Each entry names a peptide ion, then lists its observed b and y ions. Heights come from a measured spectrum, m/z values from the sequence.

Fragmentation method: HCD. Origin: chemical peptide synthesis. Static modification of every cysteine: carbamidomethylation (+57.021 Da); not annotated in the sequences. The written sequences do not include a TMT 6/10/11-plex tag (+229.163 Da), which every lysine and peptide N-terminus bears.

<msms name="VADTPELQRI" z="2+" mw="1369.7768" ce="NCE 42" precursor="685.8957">
<mzs>132.1019 288.2030 329.2386 400.2757 416.2616 515.3027 529.3456 616.3503 620.3484 713.4031 755.4410 842.4457 856.4887 955.5298 971.5156 1042.5527</mzs>
<intensities>2 7 46 16 24 100 22 55 8 4 14 47 45 8 4 11</intensities>
<assignment>"y1" "y2" "b1" "b2" "y3" "b3" "y4" "b4" "b9++" "b5" "y6" "b6" "y7" "b7" "y8" "y9"</assignment>
</msms>

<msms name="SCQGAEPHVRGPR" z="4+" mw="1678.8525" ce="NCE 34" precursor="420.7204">
<mzs>165.1002 175.1190 243.1508 272.1717 273.4963 292.6850 317.2022 329.1932 361.2144 409.7408 474.2621 477.2329 485.2943 509.7807 538.2914 584.3627 602.3207 605.2914 662.3129 733.3500 818.4744</mzs>
<intensities>2 75 3 11 3 5 28 15 17 100 14 28 3 17 40 3 3 5 7 4 3</intensities>
<assignment>"y3++" "y1" "y4++" "y2" "y7+++" "y5++" "b1" "y3" "y6++" "y7++" "y8++" "b2" "y4" "y9++" "y10++" "y5" "y11++" "b3" "b4" "b5" "y7"</assignment>
</msms>

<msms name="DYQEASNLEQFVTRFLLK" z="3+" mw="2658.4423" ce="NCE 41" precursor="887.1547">
<mzs>345.1971 376.2757 489.3598 503.8342 508.2605 602.4438 636.3190 690.9319 749.5123 765.3616 836.3987 905.6134 912.5327 923.4308 948.0512 1006.6611 1037.4738 1076.6018 1150.5577 1279.6003 1380.8564 1407.6589 1509.8990 1622.9832 1824.0581 1895.0952</mzs>
<intensities>100 59 31 2 35 17 46 8 20 59 37 3 2 24 5 6 44 2 7 15 6 6 6 3 4 4</intensities>
<assignment>"b1" "y1" "y2" "y6++" "b2" "y3" "b3" "y9++" "y4" "b4" "b5" "y5" "y13++" "b6" "y14++" "y6" "b7" "y16++" "b8" "b9" "y9" "b10" "y10" "y11" "y13" "y14"</assignment>
</msms>

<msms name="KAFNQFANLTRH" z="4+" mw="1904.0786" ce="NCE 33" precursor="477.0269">
<mzs>156.0768 263.6584 294.2177 312.1779 320.6799 329.7362 356.1985 403.2704 413.2256 460.2919 524.3212 526.3096 584.0103 597.8554 624.3176 633.3740 640.3525 690.3954 711.3896 858.4581 919.5765</mzs>
<intensities>29 2 3 3 2 25 2 31 17 69 100 12 1 18 2 8 26 4 16 2 1</intensities>
<assignment>"y1" "y4++" "b1++" "y2" "y5++" "b2++" "y6++" "b3++" "y3" "b4++" "b5++" "y4" "b11+++" "b6++" "y10++" "b7++" "y5" "b8++" "y6" "y7" "b4"</assignment>
</msms>

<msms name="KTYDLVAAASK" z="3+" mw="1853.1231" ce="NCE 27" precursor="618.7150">
<mzs>376.2757 463.3078 483.7867 534.3448 540.3287 589.8629 605.3820 625.3815 660.9000 676.4191 696.4186 739.9346 775.4875 888.5716</mzs>
<intensities>20 35 79 36 27 100 39 85 60 49 35 14 7 14</intensities>
<assignment>"y1" "y2" "b4++" "y3" "b5++" "b6++" "y4" "b7++" "b8++" "y5" "b9++" "b10++" "y6" "y7"</assignment>
</msms>

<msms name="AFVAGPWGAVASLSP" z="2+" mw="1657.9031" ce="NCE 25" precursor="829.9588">
<mzs>116.0706 203.1026 448.2757 474.2558 547.3442 618.3813 675.4027 958.5348 1015.5563 1086.5934 1185.6617 1256.6989 1343.7310 1456.8149</mzs>
<intensities>24 71 6 6 29 35 35 35 18 100 53 29 12 12</intensities>
<assignment>"y1" "y2" "b2" "y5" "b3" "b4" "b5" "b7" "b8" "b9" "b10" "b11" "b12" "b13"</assignment>
</msms>

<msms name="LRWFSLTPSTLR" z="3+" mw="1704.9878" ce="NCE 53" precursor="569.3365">
<mzs>175.1190 195.1290 250.1813 288.2030 343.2543 389.2507 416.7552 460.2712 476.2827 499.3554 516.8132 573.3355 674.3832 787.4672 832.5031 874.4993 919.5352</mzs>
<intensities>100 2 36 13 61 7 7 23 23 17 7 23 5 17 6 14 8</intensities>
<assignment>"y1" "y3++" "b2++" "y2" "b1" "y3" "b4++" "b5++" "y4" "b2" "b6++" "y5" "y6" "y7" "b4" "y8" "b5"</assignment>
</msms>

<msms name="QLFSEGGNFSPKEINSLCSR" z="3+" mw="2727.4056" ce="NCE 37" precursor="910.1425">
<mzs>120.0811 175.1190 262.1510 358.2288 422.1816 471.3128 535.2657 618.3813 622.2977 705.4133 716.8926 736.3406 760.4086 833.9429 834.4559 849.4247 875.9800 890.9643 891.4774 940.5013 947.9858 948.4988 978.4673 1056.0231 1062.5417 1097.5808 1129.5573 1186.0994 1209.6101 1277.6543 1296.6422 1432.7780 1519.8099</mzs>
<intensities>25 20 9 100 11 57 5 39 14 23 43 18 14 9 27 20 7 5 9 11 14 27 9 9 20 5 11 7 9 14 7 14 5</intensities>
<assignment>"imm F" "y1" "y2" "b1" "y3" "b2" "y4" "b3" "y5" "b4" "y10++" "y6" "y11++" "y12++" "b5" "y7" "b12++" "y13++" "b6" "b13++" "y15++" "b7" "y8" "y17++" "b8" "b16++" "y18++" "y19++" "b9" "b19++" "b10" "y10" "y11"</assignment>
</msms>

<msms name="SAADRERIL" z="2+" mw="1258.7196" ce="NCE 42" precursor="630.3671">
<mzs>132.1019 245.1860 317.2022 343.7190 365.7059 388.2393 401.2325 401.2871 430.2272 459.2765 508.2777 530.3297 564.8198 574.3034 686.4308 730.4045 859.4471 943.5320</mzs>
<intensities>3 7 19 7 5 15 2 25 7 20 45 11 35 100 40 5 8 3</intensities>
<assignment>"y1" "y2" "b1" "y5++" "b5++" "b2" "y6++" "y3" "b6++" "b3" "b7++" "y4" "b8++" "b4" "y5" "b5" "b6" "y8"</assignment>
</msms>